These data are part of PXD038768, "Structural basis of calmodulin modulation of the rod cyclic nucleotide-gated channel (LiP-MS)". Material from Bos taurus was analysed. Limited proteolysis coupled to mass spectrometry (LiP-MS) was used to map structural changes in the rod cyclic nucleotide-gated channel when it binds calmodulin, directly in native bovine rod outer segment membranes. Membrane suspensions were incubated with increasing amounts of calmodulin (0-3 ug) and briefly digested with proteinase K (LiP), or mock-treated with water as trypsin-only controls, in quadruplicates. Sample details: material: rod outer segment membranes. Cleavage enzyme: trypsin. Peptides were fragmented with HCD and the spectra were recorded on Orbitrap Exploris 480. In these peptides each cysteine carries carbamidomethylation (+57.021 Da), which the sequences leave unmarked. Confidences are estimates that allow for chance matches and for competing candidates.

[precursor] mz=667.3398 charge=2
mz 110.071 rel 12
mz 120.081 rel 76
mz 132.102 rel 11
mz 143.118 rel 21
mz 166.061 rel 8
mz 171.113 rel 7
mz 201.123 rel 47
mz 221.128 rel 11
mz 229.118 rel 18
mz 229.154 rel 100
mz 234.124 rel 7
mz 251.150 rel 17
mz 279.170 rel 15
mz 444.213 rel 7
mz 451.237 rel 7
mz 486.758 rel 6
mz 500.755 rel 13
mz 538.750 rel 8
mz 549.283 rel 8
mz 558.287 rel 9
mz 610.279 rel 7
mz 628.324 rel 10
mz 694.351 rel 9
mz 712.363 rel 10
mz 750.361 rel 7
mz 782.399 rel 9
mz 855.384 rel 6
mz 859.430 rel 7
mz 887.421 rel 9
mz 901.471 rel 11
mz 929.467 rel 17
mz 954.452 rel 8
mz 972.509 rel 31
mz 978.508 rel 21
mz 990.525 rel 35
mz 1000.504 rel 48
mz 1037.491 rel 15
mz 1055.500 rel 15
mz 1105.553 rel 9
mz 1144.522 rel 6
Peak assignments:
- y1, 132.102
- y2, 279.170
- y8, 990.525
- y9, 1105.553
- b2, 229.118
- b7, 855.384
- b8, 954.452
- b9, 1055.500
- y8-H2O, 972.509
- y8-H2O++, 486.758
- b9-H2O, 1037.491
- a2, 201.123
- internal PEREVT, 712.363
- immonium F, 120.081
Sequence: DLDPEREVTFL - high, 90%
Modifications: none
Monoisotopic mass: 1332.6561 Da
Precursor error: +6.7 ppm
Matched intensity: 43%
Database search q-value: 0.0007
Cleavage: one end was not made by the enzyme
Residues the ladder does not order: D1-L2, P4-E7